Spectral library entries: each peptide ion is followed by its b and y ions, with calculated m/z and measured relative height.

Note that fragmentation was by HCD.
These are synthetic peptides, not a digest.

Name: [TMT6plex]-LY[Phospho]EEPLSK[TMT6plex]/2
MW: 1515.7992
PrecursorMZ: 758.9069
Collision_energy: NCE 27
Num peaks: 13
343.2543 38 b(1)
376.2757 37 y(1)
463.3078 42 y(2)
576.3918 4 y(3)
586.2839 11 b(2)
673.4446 100 y(4)
715.3265 34 b(3)
802.4872 26 y(5)
844.3691 77 b(4)
931.5298 11 y(6)
1054.5060 19 b(6)
1141.5380 6 b(7)
1174.5594 19 y(7)

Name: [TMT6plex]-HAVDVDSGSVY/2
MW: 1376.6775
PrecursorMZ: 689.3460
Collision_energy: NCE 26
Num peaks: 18
182.0812 19 y(1)
281.1496 31 y(2)
367.2291 8 b(1)
376.2186 12 b(5)++
433.7321 77 b(6)++
438.2662 8 b(2)
477.2481 46 b(7)++
505.7589 54 b(8)++
537.3347 27 b(3)
549.2749 100 b(9)++
598.8091 12 b(10)++
652.3616 35 b(4)
751.4300 46 b(5)
866.4570 58 b(6)
953.4890 19 b(7)
1010.5104 35 b(8)
1097.5425 88 b(9)
1196.6108 15 b(10)

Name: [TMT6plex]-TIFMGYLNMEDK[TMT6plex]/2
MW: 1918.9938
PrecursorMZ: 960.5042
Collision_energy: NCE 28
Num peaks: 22
331.2179 33 b(1)
376.2757 100 y(1)
444.3019 47 b(2)
491.3027 22 y(2)
591.3704 36 b(3)
620.3453 10 y(3)
722.4108 41 b(4)
751.3857 11 y(4)
779.4323 15 b(5)
865.4287 22 y(5)
942.4957 21 b(6)
978.5128 23 y(6)
1055.5797 21 b(7)
1141.5760 11 y(7)
1169.6227 14 b(8)
1198.5975 36 y(8)
1300.6631 5 b(9)
1329.6381 20 y(9)
1429.7057 7 b(10)
1476.7064 31 y(10)
1544.7327 30 b(11)
1589.7905 10 y(11)

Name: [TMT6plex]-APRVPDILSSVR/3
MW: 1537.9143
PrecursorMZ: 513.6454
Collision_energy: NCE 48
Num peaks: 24
175.1190 72 y(1)
274.1874 7 y(2)
277.6842 53 b(3)++
301.2073 86 b(1)
327.2184 3 b(4)++
361.2194 8 y(3)
375.7448 2 b(5)++
398.2601 4 b(2)
433.2583 100 b(6)++
443.7533 1 y(8)++
448.2514 21 y(4)
489.8003 14 b(7)++
546.3423 7 b(8)++
554.3612 2 b(3)
561.3355 17 y(5)
589.8584 5 b(9)++
619.8644 5 y(11)++
633.3744 1 b(10)++
674.4196 29 y(6)
789.4465 8 y(7)
865.5093 6 b(6)
886.4993 17 y(8)
978.5934 1 b(7)
985.5677 3 y(9)

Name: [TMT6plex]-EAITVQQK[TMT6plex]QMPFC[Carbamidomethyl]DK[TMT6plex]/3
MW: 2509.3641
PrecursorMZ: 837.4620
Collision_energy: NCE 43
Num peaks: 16
359.2128 94 b(1)
376.2757 100 y(1)
430.2499 96 b(2)
491.3027 14 y(2)
543.3340 62 b(3)
644.3817 59 b(4)
651.3333 19 y(3)
678.9162 13 b(8)++
742.9455 15 b(9)++
743.4501 31 b(5)
798.4017 11 y(4)
808.4658 4 b(10)++
871.5087 16 b(6)
895.4545 41 y(5)
999.5672 7 b(7)
1026.4950 11 y(6)

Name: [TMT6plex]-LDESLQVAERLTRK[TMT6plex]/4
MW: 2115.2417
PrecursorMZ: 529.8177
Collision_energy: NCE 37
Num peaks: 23
301.5414 20 y(5)+++
343.2543 3 b(1)
368.2346 1 y(7)+++
373.7579 2 y(4)++
376.2757 8 y(1)
401.2574 2 y(8)+++
443.9437 4 y(9)+++
451.8085 3 y(5)++
458.2812 12 b(2)
481.6383 2 y(10)+++
510.6490 11 y(11)+++
516.3298 4 y(6)++
551.8483 13 y(7)++
553.6632 15 y(12)+++
580.9984 7 b(13)+++
587.3238 100 b(3)
592.0056 5 y(13)+++
601.3826 14 y(8)++
665.4119 11 y(9)++
674.3558 37 b(4)
787.4399 11 b(5)
887.5046 3 y(13)++
915.4985 6 b(6)

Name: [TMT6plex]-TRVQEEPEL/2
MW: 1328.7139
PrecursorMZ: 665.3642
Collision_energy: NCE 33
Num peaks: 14
132.1019 3 y(1)
261.1445 4 y(2)
331.2179 1 b(1)
357.7266 5 b(4)++
358.1973 57 y(3)
422.2479 21 b(5)++
486.7692 96 b(6)++
535.2956 31 b(7)++
599.8169 100 b(8)++
714.4460 3 b(4)
843.4886 7 b(5)
972.5312 32 b(6)
999.5106 2 y(8)
1198.6266 3 b(8)

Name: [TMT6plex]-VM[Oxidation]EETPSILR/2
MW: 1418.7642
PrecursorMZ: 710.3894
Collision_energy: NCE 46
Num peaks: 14
175.1190 100 y(1)
288.2030 15 y(2)
329.2386 40 b(1)
401.2871 8 y(3)
476.2740 6 b(2)
488.3191 4 y(4)
585.3719 54 y(5)
605.3166 6 b(3)
686.4196 26 y(6)
734.3592 8 b(4)
815.4622 15 y(7)
835.4069 6 b(5)
944.5048 11 y(8)
1019.4917 2 b(7)

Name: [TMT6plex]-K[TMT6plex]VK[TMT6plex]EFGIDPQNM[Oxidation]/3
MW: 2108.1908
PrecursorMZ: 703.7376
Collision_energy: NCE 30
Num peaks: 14
166.0532 16 y(1)
280.0962 33 y(2)
408.1548 2 y(3)
505.2075 30 y(4)
522.3809 2 b(3)++
586.9022 5 b(4)++
620.2344 3 y(5)
660.4363 5 b(5)++
688.9471 9 b(6)++
745.4891 16 b(7)++
803.0026 100 b(8)++
851.5290 3 b(9)++
915.5582 19 b(10)++
972.5797 6 b(11)++

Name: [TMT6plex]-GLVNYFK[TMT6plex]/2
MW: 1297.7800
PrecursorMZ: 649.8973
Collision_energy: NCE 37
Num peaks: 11
287.1917 55 b(1)
376.2757 100 y(1)
400.2757 90 b(2)
499.3441 44 b(3)
523.3442 38 y(2)
613.3871 44 b(4)
686.4075 19 y(3)
776.4504 19 b(5)
800.4504 25 y(4)
899.5188 11 y(5)
923.5188 6 b(6)

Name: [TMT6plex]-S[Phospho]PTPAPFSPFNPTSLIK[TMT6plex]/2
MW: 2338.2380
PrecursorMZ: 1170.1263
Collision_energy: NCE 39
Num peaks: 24
376.2757 100 y(1)
397.1686 87 b(1)
489.3598 38 y(2)
595.2690 2 b(3)
602.4438 18 y(3)
623.3738 4 y(9)++
666.8899 2 y(10)++
689.4759 20 y(4)
692.3218 1 b(4)
763.3589 20 b(5)
788.9504 4 y(12)++
790.5236 4 y(5)
872.9954 4 y(14)++
887.5764 56 y(6)
972.0456 1 y(16)++
1001.6193 12 y(7)
1007.4800 2 b(7)
1094.5121 1 b(8)
1148.6876 2 y(8)
1245.7405 19 y(9)
1332.7725 7 y(10)
1452.6761 1 b(11)
1479.8409 1 y(11)
1576.8937 6 y(12)

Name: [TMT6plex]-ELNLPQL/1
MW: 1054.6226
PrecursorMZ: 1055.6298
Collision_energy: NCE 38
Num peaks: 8
260.1605 2 y(2)
357.2133 9 y(3)
359.2128 41 b(1)
470.2973 1 y(4)
472.2969 31 b(2)
586.3398 100 b(3)
699.4238 18 b(4)
796.4766 1 b(5)